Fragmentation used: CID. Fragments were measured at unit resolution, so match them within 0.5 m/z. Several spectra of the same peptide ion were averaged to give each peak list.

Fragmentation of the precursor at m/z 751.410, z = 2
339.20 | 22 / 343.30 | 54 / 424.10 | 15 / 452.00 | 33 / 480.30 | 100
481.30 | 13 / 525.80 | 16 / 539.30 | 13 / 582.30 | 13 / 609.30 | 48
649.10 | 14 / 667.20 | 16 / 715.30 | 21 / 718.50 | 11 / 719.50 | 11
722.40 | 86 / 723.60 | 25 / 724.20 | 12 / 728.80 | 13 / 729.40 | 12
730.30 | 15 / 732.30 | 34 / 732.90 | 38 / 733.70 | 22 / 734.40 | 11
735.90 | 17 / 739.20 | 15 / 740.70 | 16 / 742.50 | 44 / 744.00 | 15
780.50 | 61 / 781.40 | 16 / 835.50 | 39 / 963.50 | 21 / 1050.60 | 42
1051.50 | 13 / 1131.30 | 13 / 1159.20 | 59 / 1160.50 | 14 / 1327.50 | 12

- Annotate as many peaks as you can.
  m/z 343.30: y3
m/z 480.30: y4
m/z 609.30: y5
m/z 722.40: y6
m/z 835.50: y7
m/z 963.50: y8
m/z 1050.60: y9
m/z 525.80: y9^2
m/z 582.30: y10^2
m/z 339.20: b3
m/z 539.30: b5
m/z 780.50: b7
m/z 742.50: precursor-18^2
m/z 481.30: y4 M+1
m/z 723.60: y6 M+1
m/z 781.40: b7 M+1
m/z 1051.50: y9 M+1

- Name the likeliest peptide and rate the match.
  Q[Gln->pyro-Glu]NLLSQILEHPAR
Reliability: 0.99